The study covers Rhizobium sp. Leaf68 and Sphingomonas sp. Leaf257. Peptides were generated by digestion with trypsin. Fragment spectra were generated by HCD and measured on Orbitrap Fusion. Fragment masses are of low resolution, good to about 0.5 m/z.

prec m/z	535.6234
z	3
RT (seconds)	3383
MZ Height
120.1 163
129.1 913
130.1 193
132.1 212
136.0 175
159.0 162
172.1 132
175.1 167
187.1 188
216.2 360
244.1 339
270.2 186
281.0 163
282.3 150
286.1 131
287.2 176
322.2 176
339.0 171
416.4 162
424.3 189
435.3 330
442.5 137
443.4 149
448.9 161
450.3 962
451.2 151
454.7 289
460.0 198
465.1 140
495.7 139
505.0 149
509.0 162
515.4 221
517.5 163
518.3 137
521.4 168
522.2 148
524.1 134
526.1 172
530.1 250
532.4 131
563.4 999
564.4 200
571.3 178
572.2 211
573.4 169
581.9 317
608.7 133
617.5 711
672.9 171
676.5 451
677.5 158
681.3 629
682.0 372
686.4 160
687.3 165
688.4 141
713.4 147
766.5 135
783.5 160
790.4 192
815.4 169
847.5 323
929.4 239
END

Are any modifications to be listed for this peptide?
None.

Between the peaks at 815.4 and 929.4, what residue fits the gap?
The gap amounts to 114.0; the matching residue is asparagine (N) at residue mass 114.0.

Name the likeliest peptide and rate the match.
GWKADEAGNLIFRK
ID confidence: 0.99

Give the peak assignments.
120.1 Imm-F | 129.1 y1-H2O | 159.0 Imm-W | 216.2 a2 | 244.1 b2 | 282.3 y4²⁺ | 424.3 y7²⁺ | 450.3 y3 | 451.2 y3 13C | 460.0 y8²⁺ | 563.4 y4 | 564.4 y4 13C | 581.9 y10²⁺ | 617.5 y11²⁺ | 676.5 y5 | 677.5 y5 13C | 681.3 y12²⁺ | 687.3 b6 | 790.4 y6 | 815.4 b8 | 847.5 y7 | 929.4 b9

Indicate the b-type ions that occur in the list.
b2, b6, b8 and b9.